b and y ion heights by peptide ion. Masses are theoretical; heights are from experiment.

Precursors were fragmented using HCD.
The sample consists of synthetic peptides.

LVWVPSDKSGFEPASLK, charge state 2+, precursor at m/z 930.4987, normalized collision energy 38
147.113=17.0 y1+
213.160=60.0 b2+
260.197=12.0 y2+
347.229=21.0 y3+
399.239=84.0 b3+
418.266=6.0 y4+
463.261=1.0 b8++
498.307=14.0 b4+
515.319=100.0 y5+
532.293=2.0 y10++
589.806=3.0 y11++
633.322=4.0 y12++
644.361=19.0 y6+
673.343=3.0 b12++
681.849=27.0 y13++
731.383=3.0 y14++
791.430=5.0 y7+
935.483=33.0 y9+
1063.578=15.0 y10+
1178.605=6.0 y11+
1265.637=7.0 y12+
1345.679=5.0 b12+
1362.690=62.0 y13+
1461.758=4.0 y14+

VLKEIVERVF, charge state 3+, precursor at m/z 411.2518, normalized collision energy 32
166.086=18.0 y1+
213.160=3.0 b2+
265.155=4.0 y2+
341.255=6.0 b3+
421.256=20.0 y3+
470.297=22.0 b4+
484.300=8.0 b8++
510.298=16.0 y8++
550.298=100.0 y4+
566.840=5.0 y9++
583.381=10.0 b5+
649.367=59.0 y5+
762.451=41.0 y6+
891.493=79.0 y7+
1019.588=3.0 y8+

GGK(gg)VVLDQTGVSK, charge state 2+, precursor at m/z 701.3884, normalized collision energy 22
147.113=6.0 y1+
234.145=27.0 y2+
333.213=4.0 y3+
357.188=56.0 b3+
390.235=7.0 y4+
456.257=69.0 b4+
491.282=12.0 y5+
555.325=54.0 b5+
619.341=15.0 y6+
644.367=56.0 y11++
668.409=33.0 b6+
672.878=13.0 y12++
734.368=40.0 y7+
783.436=10.0 b7+
847.452=76.0 y8+
911.495=5.0 b8+
946.520=100.0 y9+
1012.542=5.0 b9+
1045.589=64.0 y10+
1168.632=22.0 b11+
1255.664=6.0 b12+

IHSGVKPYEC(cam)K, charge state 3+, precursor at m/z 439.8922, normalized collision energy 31
147.113=17.0 y1+
251.150=66.0 b2+
307.143=42.0 y2+
338.182=6.0 b3+
348.655=61.0 y5++
395.204=6.0 b4+
412.702=12.0 y6++
436.186=14.0 y3+
462.236=3.0 y7++
490.747=7.0 y8++
494.272=13.0 b5+
534.263=65.0 y9++
599.249=30.0 y4+
602.793=33.0 y10++
622.367=2.0 b6+
696.302=100.0 y5+
824.397=12.0 y6+
980.487=2.0 y8+
1067.519=2.0 y9+

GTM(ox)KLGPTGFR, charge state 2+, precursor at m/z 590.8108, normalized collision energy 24
159.076=2.0 b2+
175.119=8.0 y1+
306.112=12.0 b3+
322.187=2.0 y2+
379.209=3.0 y3+
434.207=15.0 b4+
438.259=6.0 y8++
511.776=28.0 y9++
547.291=33.0 b5+
562.300=7.0 y10++
577.309=24.0 y5+
604.312=11.0 b6+
634.331=100.0 y6+
747.415=52.0 y7+
875.510=22.0 y8+
1006.503=3.0 b10+
1022.545=3.0 y9+